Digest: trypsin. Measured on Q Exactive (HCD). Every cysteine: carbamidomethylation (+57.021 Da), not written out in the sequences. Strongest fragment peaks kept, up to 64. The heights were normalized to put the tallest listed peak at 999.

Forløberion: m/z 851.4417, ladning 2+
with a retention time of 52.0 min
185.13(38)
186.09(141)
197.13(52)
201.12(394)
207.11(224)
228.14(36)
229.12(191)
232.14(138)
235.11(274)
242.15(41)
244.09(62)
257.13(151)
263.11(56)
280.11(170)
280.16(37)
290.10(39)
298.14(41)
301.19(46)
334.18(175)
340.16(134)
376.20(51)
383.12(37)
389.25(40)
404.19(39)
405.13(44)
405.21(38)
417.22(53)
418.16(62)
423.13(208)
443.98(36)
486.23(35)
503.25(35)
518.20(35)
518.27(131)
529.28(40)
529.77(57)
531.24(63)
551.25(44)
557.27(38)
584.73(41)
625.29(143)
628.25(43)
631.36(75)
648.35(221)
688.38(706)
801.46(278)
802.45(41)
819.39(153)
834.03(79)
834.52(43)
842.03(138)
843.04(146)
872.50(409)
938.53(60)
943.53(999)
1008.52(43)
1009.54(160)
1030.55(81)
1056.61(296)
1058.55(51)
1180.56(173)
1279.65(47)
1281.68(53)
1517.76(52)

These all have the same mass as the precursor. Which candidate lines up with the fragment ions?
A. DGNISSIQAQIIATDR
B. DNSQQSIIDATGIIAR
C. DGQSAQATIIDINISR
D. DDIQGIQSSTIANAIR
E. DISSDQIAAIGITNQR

The answer is DISSDQIAAIGITNQR, option E.

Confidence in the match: very high, 99%
Fragment assignments:
185.13,internal-IA
201.12,a2
229.12,b2
242.15,internal-QI
244.09,internal-DQ
290.10,internal-SSD
298.14,b3-H2O
418.16,internal-SSDQ
518.27,y4
631.36,y5
688.38,y6
801.46,y7
872.50,y8
943.53,y9